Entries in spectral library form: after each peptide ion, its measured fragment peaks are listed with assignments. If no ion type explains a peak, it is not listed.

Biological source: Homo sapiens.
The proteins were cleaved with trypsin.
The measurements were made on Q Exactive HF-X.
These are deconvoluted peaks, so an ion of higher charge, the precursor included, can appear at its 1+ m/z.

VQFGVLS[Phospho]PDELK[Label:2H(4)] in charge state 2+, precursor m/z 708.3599
	(205.097,5) [internal FG]
	(211.107,20) [b2-NH3]
	(228.134,52) [b2]
	(264.223,5) [y2]
	(304.165,9) [internal FGV]
	(375.205,5) [b3]
	(415.200,4) [b4-NH3]
	(432.225,6) [b4]
	(587.333,4) [y5-H2O]
	(605.345,26) [y5]
	(674.365,13) [y6-H3PO4]
	(772.339,9) [y6]
	(787.451,35) [y7-H3PO4]
	(788.443,6) [y7-H3PO4 iso1]
	(885.428,6) [y7]
	(886.523,5) [y8-H3PO4]
	(943.539,39) [y9-H3PO4]
	(984.493,4) [y8]
	(1041.515,9) [y9]
	(1042.531,3) [y9 iso1]
	(1090.608,100) [y10-H3PO4]
	(1188.585,18) [y10]
Chance of being right: 0.99

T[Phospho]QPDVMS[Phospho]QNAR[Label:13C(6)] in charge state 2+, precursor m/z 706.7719
	(212.103,26) [b2-H3PO4]
	(213.087,7) [internal PD]
	(309.155,6) [b3-H3PO4]
	(312.156,7) [internal PDV]
	(366.218,3) [y3]
	(424.183,3) [b4-H3PO4]
	(563.302,6) [y5-H3PO4]
	(661.277,5) [y5]
	(694.340,23) [y6-H3PO4]
	(792.325,3) [y6]
	(793.411,15) [y7-H3PO4]
	(891.382,4) [y7]
	(908.435,16) [y8-H3PO4]
	(1005.488,100) [y9-H3PO4]
	(1103.465,47) [y9]
Chance of being right: 0.99

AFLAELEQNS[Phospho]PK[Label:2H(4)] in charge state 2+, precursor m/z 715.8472
	(215.140,16) [internal EL-CO]
	(219.113,100) [b2]
	(243.133,12) [internal EL]
	(248.191,13) [y2]
	(261.160,6) [internal FL]
	(314.171,13) [internal LAE]
	(317.211,7) [y3-H3PO4]
	(332.197,47) [b3]
	(403.235,6) [b4]
	(431.255,11) [y4-H3PO4]
	(529.229,6) [y4]
	(639.279,8) [y5-H2O]
	(640.263,14) [y5-NH3]
	(688.357,10) [y6-H3PO4]
	(768.321,16) [y6-H2O]
	(801.445,25) [y7-H3PO4]
	(899.420,41) [y7]
	(930.481,24) [y8-H3PO4]
	(1001.518,40) [y9-H3PO4]
	(1010.451,32) [y8-H2O]
	(1028.463,33) [y8]
	(1081.487,6) [y9-H2O]
	(1099.500,89) [y9]
	(1114.606,9) [y10-H3PO4]
	(1212.578,31) [y10]
Chance of being right: 0.99

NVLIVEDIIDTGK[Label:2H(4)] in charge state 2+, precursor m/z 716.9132
	(208.159,6) [y2]
	(213.160,4) [internal VL]
	(214.119,82) [b2]
	(227.175,12) [internal LI]
	(229.118,4) [internal VE]
	(299.208,7) [a3]
	(309.208,20) [y3]
	(310.175,4) [b3-NH3]
	(326.245,3) [internal VLI]
	(327.203,84) [b3]
	(330.165,3) [internal IDT]
	(342.205,4) [internal IVE]
	(344.146,8) [internal VED]
	(358.162,4) [internal EDI]
	(406.224,4) [y4-H2O]
	(424.235,24) [y4]
	(440.287,13) [b4]
	(457.229,15) [internal IVED]
	(471.247,3) [internal EDII]
	(537.319,20) [y5]
	(539.352,3) [b5]
	(650.402,16) [y6]
	(765.427,19) [y7]
	(876.467,6) [y8-H2O]
	(894.473,45) [y8]
	(975.532,3) [y9-H2O]
	(993.541,100) [y9]
	(1106.625,66) [y10]
	(1219.712,78) [y11]
Chance of being right: 0.99